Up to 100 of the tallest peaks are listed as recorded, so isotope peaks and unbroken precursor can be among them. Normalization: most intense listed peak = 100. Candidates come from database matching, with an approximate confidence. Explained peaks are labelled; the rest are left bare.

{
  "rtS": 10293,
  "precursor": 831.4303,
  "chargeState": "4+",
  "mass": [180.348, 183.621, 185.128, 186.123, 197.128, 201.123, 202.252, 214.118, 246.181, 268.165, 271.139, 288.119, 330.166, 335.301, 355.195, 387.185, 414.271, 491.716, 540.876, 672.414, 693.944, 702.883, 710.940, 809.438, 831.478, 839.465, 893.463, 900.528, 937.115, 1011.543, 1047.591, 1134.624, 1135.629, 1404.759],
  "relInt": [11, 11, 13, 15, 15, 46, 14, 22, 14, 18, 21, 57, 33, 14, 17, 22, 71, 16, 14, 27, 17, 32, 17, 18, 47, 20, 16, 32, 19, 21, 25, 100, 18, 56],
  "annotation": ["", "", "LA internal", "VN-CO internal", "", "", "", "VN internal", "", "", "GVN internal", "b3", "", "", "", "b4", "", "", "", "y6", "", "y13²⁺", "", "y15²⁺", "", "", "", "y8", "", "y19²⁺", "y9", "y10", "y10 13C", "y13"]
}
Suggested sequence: SAEVFDLAKNPETFGVNVGNVSFDLAQAVKR (confidence 90%)
Modifications: none
Molecular formula: C148H232N40O47
Error: -2.2 ppm
Explained intensity: 53%
Cleavages seen: 9 of 30
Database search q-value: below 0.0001
From protein: Dihydrolipoyl dehydrogenase (lpd, Q8KCW2)
Location: 62-92
Organism: Chlorobaculum tepidum
Neutral mass: 3321.692 Da
Residues the ladder does not order: S1-E3, F5-E12, T13-V16, N17-V18, G19-V21, D24-L25, A26-R31

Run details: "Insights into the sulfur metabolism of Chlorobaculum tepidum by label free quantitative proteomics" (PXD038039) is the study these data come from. Sample origin: Chlorobaculum tepidum TLS. Conditions of this sample: material: whole cell lysate; time: 40 hours post incubation. Digestion enzyme: trypsin. MS2 fragmentation method: HCD.